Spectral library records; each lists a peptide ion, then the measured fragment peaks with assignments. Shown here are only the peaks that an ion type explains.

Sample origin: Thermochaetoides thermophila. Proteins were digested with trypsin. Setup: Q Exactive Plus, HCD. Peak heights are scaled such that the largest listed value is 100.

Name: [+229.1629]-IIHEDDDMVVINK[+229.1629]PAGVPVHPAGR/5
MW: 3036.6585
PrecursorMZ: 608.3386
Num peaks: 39
110.071 46 H immonium
169.097 4 PA internal
175.119 6 y1
200.618 7 y4(2+)
226.118 9 PAG internal
230.170 22 tag ion
269.148 12 y5(2+)
297.202 5 b3(2+)
325.186 5 PAGV internal
343.254 8 b1
361.722 6 b4(2+)
367.208 13 y7(2+)
383.203 4 y4-NH3
400.229 70 y4
419.236 9 b5(2+)
456.338 22 b2
472.307 22 NK[+229.1629] internal
476.750 10 b6(2+)
525.258 6 b7-H2O(2+)
534.263 100 b7(2+)
537.288 19 y5
585.391 16 INK[+229.1629] internal
593.396 9 b3
599.783 46 b8(2+)
636.362 6 y6
649.317 31 b9(2+)
661.030 6 b13(3+)
684.459 11 VINK[+229.1629] internal
698.852 12 b10(2+)
707.929 5 y12(2+)
733.410 41 y7
764.948 9 y13(2+)
821.491 10 y14(2+)
871.026 5 y15(2+)
889.499 5 y9
991.043 6 b13(2+)
1057.589 15 y11
1067.517 6 b7
1198.558 5 b8
Conf.: very high

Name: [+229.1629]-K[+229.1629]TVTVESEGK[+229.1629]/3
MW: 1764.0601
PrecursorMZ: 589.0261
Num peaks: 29
201.123 8 TV internal
230.169 57 tag ion
294.217 7 b1(2+)
344.741 26 b2(2+)
376.275 26 y1
394.275 78 b3(2+)
433.295 69 y2
435.794 9 b4-H2O(2+)
444.798 100 b4(2+)
485.328 10 b5-H2O(2+)
494.332 64 b5(2+)
558.854 86 b6(2+)
562.339 37 y3
583.022 45 p-H2O(3+)
602.369 26 b7(2+)
649.370 94 y4
666.892 36 b8(2+)
688.473 7 b2
695.403 8 b9(2+)
760.400 14 y5-H2O
778.412 83 y5
877.483 35 y6
888.588 12 b4
978.528 59 y7
987.662 11 b5
1077.600 11 y8
1116.703 11 b6
1178.648 19 y9
1332.773 7 b8
Conf.: very high

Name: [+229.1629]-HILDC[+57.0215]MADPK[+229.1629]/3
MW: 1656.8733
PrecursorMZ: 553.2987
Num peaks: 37
104.053 7 M immonium
110.071 1 H immonium
133.043 9 C(cam) immonium
230.170 10 tag ion
237.167 15 y2(2+)
240.660 1 b2(2+)
248.069 1 DC[+57.0215]-CO internal
264.083 1 C[+57.0215]M-CO internal
276.064 3 DC[+57.0215] internal
292.077 1 C[+57.0215]M internal
294.681 1 y3(2+)
297.201 3 b3(2+)
318.111 1 MAD internal
339.234 1 a1
354.715 13 b4(2+)
367.228 14 b1
376.275 19 y1
389.149 1 LDC[+57.0215] internal
434.730 23 b5(2+)
452.317 2 a2
473.327 100 y2
478.142 1 DC[+57.0215]MA internal
480.312 17 b2
500.249 1 b6(2+)
570.341 1 y3-H2O
588.354 13 y3
593.283 1 b8(2+)
593.396 10 b3
659.391 11 y4
708.423 27 b4
790.434 2 y5
840.459 4 a5
868.453 19 b5
971.500 1 a6
999.491 2 b6
1070.532 1 b7
1185.556 3 b8
Conf.: very high

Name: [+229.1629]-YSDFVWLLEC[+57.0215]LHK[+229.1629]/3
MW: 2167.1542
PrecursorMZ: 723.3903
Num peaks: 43
110.071 6 H immonium
120.080 4 F immonium
133.043 4 C(cam) immonium
159.091 48 W immonium
227.175 2 LL internal
230.170 13 tag ion
243.133 3 LE internal
257.170 18 y2(2+)
272.175 3 WL-CO internal
290.080 3 EC[+57.0215] internal
300.169 3 WL internal
313.712 4 y3(2+)
376.275 38 y1
393.231 3 b1
393.728 8 y4(2+)
403.164 2 LEC[+57.0215] internal
449.243 4 y5-H2O(2+)
458.249 6 y5(2+)
513.333 56 y2
514.795 7 y6(2+)
571.336 2 y7(2+)
595.291 17 b3
626.418 17 y3
664.374 2 y8(2+)
664.876 2 y8(2+) isotope
742.359 33 b4
786.448 28 y4
813.433 6 a5
841.428 100 b5
896.951 2 b12(2+)
897.484 6 y5-H2O
898.458 5 y5-NH3
915.490 29 y5
999.510 6 a6
1027.506 57 b6
1028.578 14 y6
1112.596 2 a7
1140.590 28 b7
1253.677 7 b8
1327.738 5 y8
1382.717 6 b9
1542.747 2 b10
1655.826 2 b11
Conf.: very high